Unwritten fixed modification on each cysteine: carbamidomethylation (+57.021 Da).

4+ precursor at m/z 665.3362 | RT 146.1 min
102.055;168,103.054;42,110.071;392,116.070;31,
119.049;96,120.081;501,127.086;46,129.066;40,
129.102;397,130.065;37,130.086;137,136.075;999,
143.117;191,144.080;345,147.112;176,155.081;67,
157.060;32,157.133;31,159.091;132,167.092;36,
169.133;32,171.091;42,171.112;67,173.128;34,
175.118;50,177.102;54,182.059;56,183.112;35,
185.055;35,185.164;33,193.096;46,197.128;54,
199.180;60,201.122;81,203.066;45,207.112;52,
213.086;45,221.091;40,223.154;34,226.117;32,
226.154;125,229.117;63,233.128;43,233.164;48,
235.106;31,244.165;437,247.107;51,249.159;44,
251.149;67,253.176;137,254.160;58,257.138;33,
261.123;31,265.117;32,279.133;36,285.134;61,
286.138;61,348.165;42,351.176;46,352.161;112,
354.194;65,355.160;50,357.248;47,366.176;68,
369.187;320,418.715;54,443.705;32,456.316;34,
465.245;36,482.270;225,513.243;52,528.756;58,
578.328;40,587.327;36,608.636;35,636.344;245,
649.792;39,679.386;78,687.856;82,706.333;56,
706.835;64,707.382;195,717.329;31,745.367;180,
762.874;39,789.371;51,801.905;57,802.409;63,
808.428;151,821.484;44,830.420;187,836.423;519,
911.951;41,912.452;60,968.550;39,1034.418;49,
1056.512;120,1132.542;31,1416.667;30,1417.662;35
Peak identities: 147.112 is y_1 +K; 244.165 is y_2 +P; 357.248 is y_3 +L; 456.316 is y_4 +V; 821.484 is y_7 +HLD; 968.550 is y_8 +F; 687.856 is y_12 2+; 745.367 is y_13 2+ +D; 801.905 is y_14 2+ +I; 830.420 is y_15 2+ +G; 911.951 is y_16 2+ +Y; 254.160 is b_2 +RP; 369.187 is b_3 +D; 482.270 is b_4 +I; 636.344 is b_6 +PG; 707.382 is b_7 +A; 354.194 is b_7 2+; 836.423 is b_8 +E; 418.715 is b_8 2+; 1056.512 is b_10 +YG; 528.756 is b_10 2+; 129.102 is y_1-H2O; 130.086 is y_1-NH3; 226.154 is y_2-H2O; 351.176 is b_3-H2O; 352.161 is b_3-NH3; 465.245 is b_4-NH3; 233.128 is b_4-NH3 2+; 679.386 is a_7; 808.428 is a_8; 127.086 is internal-PG-CO; 129.066 is internal-GA; 143.117 is internal-GI-CO; 155.081 is internal-PG; 171.112 is internal-GI; 185.055 is internal-DS-H2O; 193.096 is internal-YG-CO; 201.122 is internal-DI-CO; 203.066 is internal-DS; 213.086 is internal-PD; 221.091 is internal-YG; 223.154 is internal-HL-CO; 226.117 is internal-PGA; 229.117 is internal-DI; 251.149 is internal-HL; 257.138 is internal-FH-CO; 285.134 is internal-FH; 286.138 is internal-GID; 355.160 is internal-PGAE; 366.176 is internal-HLD; 513.243 is internal-FHLD; 102.055 is Imm-E; 110.071 is Imm-H; 120.081 is Imm-F; 136.075 is Imm-Y; 802.409 is y_14 2+ 13C; 912.452 is y_16 2+ 13C
Best match: RPDIPGAEYGIDSDGFFHLDVLPK
Match confidence: very high
Lower-ranked matches: none
Monoisotopic mass: 2657.3126 Da | Bond coverage: 16 of 23 | Neutral mass: 2657.316 Da | Stretches of unproven order: R1-P2, P5-G6, S13-F16, H18-D20

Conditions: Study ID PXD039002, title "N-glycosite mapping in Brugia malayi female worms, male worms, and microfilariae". This one is from Brugia malayi. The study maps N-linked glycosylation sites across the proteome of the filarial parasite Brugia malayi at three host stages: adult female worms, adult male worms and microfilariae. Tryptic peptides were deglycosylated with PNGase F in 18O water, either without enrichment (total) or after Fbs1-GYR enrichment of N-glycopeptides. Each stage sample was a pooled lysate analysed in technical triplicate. Sample conditions: material: microfilariae; time: microfilariae; treatment: PNGase F deglycosylation in 18O water; extract: total tryptic peptides (no enrichment). Digestion protease: trypsin. Instrument used: Q Exactive. Fragmentation used: HCD.